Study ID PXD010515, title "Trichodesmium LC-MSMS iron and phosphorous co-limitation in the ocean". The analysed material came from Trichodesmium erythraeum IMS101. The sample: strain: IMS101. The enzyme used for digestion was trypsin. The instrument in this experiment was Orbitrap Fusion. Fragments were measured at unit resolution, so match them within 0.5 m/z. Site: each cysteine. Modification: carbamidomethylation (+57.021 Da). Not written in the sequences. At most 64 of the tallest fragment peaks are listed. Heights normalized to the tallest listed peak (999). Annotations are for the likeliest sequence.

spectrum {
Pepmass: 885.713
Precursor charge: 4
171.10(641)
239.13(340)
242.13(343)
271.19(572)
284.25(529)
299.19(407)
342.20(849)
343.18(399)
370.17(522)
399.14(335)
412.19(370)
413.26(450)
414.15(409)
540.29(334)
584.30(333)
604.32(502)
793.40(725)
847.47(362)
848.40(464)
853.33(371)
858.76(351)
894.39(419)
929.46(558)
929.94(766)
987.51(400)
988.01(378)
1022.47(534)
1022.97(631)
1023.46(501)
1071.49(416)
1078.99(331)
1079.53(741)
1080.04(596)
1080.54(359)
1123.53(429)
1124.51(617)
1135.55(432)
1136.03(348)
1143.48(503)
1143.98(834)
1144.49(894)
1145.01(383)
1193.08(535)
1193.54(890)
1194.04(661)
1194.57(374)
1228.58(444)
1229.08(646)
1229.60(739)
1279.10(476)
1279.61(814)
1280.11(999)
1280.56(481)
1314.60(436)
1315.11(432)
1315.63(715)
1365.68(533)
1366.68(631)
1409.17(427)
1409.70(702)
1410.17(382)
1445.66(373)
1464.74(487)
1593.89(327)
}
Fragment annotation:
604.32: y6
847.47: y8
1123.53: y10
1365.68: y12
1464.74: y13
1022.97: y19^2
1078.99: y20^2
1143.48: y21^2
1193.54: y22^2
1229.08: y23^2
1279.61: y24^2
853.33: y24^3
1314.60: y25^2
1409.17: y27^2
171.10: b2
284.25: b3
412.19: b5
540.29: b7
342.20: y4-H2O
Suggested sequence: VAIAGAGLAGMATAVELADAGHQVEIFESRPFVGGK (confidence 99%)
Modified residues: none
Elemental formula: C157H251N43O48S
Calculated mass: 3538.8242 Da
Backbone bonds with an ion: 17 of 35
Protein: 9,9'-di-cis-zeta-carotene desaturase (Tery_3954, Q10XP3)
Residues the ladder does not order: V1-A2, A4-G5, A6-G7, L8-A9, G10-M11, A18-Q23, E25-I26, F27-E28, S29-R30, P31-K36